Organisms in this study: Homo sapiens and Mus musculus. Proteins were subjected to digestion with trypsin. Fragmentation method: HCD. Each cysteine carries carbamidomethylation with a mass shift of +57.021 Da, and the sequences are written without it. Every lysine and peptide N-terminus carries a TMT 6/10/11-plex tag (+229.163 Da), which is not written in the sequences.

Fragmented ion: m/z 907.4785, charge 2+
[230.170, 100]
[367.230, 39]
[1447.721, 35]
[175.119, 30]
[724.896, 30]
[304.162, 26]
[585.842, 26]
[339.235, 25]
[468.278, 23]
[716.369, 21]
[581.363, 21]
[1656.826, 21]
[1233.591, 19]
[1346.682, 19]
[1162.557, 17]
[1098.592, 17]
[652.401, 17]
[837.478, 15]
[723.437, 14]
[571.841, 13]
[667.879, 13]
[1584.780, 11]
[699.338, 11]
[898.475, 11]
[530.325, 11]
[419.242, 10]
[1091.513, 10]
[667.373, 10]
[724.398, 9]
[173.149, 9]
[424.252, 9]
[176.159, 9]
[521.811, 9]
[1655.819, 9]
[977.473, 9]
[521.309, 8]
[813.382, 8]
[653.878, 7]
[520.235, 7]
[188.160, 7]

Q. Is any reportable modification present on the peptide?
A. No.

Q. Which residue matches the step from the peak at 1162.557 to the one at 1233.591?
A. Here the gap is 71.034, a match for alanine (A) with its residue mass of 71.037.

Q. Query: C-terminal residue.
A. Arginine, i.e. R.

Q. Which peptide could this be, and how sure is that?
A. HTLAANFNPVSEER (confidence 90%)

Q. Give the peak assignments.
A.
y1 +R 175.119
y2 +E 304.162
y4 +SE 520.235
y8 977.473
y9 +N 1091.513
y10 +A 1162.557
y11 +A 1233.591
y12 +L 1346.682
y13 +T 1447.721
b1 +H 367.230
b2 +T 468.278
b3 +L 581.363
b4 +A 652.401
b5 +A 723.437
b6 +N 837.478
b8 +FN 1098.592
y6-NH3 699.338
y7-NH3 813.382
a1 339.235
p-H2O²⁺ 898.475
cleaved tag 230.170

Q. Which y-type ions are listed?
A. y1, y2, y4, y8, y9, y10, y11, y12 and y13.

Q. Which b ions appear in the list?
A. b1, b2, b3, b4, b5, b6 and b8.

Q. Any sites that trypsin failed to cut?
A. Missed cleavages: none.